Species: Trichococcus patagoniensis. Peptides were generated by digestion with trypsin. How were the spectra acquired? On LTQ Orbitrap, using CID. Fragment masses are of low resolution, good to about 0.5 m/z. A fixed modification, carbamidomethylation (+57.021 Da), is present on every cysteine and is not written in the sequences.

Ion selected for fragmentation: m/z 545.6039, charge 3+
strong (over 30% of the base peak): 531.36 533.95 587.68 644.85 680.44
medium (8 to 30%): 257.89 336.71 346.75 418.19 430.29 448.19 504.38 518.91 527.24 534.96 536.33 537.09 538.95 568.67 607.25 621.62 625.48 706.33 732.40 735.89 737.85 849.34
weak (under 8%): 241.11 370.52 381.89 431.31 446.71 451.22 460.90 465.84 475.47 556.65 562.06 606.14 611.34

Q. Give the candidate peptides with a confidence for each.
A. CDANISIRPFGQEK, 99%

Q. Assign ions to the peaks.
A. 430.29 [y(11) 3+]; 465.84 [b(8) 2+]; 531.36 [y(9) 2+]; 587.68 [y(10) 2+ or b(10) 2+]; 607.25 [b(11)-H2O 2+]; 644.85 [y(11) 2+]; 680.44 [y(12) 2+ or b(12) 2+]; 735.89 [b(13)-H2O 2+]; 737.85 [y(13) 2+]

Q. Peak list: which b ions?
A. b8.

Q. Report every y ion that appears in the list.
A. y9, y11 and y13.

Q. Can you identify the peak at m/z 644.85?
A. Assignment for m/z 644.85: y(11) 2+, i.e. the last 11 residues (NISIRPFGQEK), charge 2+.